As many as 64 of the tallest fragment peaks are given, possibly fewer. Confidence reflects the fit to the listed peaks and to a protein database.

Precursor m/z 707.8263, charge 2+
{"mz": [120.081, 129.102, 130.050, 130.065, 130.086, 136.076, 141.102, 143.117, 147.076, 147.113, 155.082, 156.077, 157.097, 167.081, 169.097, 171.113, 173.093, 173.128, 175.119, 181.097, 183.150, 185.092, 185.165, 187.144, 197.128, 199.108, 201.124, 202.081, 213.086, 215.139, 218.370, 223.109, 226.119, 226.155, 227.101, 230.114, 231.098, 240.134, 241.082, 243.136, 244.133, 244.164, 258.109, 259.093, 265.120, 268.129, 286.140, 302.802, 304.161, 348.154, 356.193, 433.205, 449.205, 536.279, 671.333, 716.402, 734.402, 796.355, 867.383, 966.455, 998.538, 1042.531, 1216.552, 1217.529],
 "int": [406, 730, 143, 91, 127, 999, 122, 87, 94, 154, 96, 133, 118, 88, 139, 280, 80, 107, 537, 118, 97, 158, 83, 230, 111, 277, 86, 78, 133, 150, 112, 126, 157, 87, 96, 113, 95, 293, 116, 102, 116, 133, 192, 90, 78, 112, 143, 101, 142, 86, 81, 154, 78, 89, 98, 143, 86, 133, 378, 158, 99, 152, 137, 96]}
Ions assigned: 175.12 = y1 +R, 304.16 = y2 +E, 433.21 = y3 +E, 796.36 = y6 +FTD, 867.38 = y7 +A, 966.46 = y8 +V, 1216.55 = y10 +SY, 199.11 = b2 +TP, 286.14 = b3 +S, 449.21 = b4 +Y, 181.10 = b2-18, 268.13 = b3-18, 171.11 = a2, 348.15 = int. PSY, 120.08 = F immonium, 136.08 = Y immonium
Putative IDs:
- TPSYVAFTDEER (near certain, 99%)
Monoisotopic mass: 1413.6412 Da | Precursor mass error: -2.2 ppm | Backbone bonds with an ion: 8 of 11 | Peptide ends: one end was not made by the enzyme | Residues the ladder does not order: T1-P2, F7-D9

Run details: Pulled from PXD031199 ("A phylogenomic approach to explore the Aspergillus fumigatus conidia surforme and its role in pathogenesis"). Sample details: material: conidial surface peptides (trypsin shaving); medium: potato dextrose agar. For digestion, trypsin was used. For these measurements the instrument was Q Exactive HF.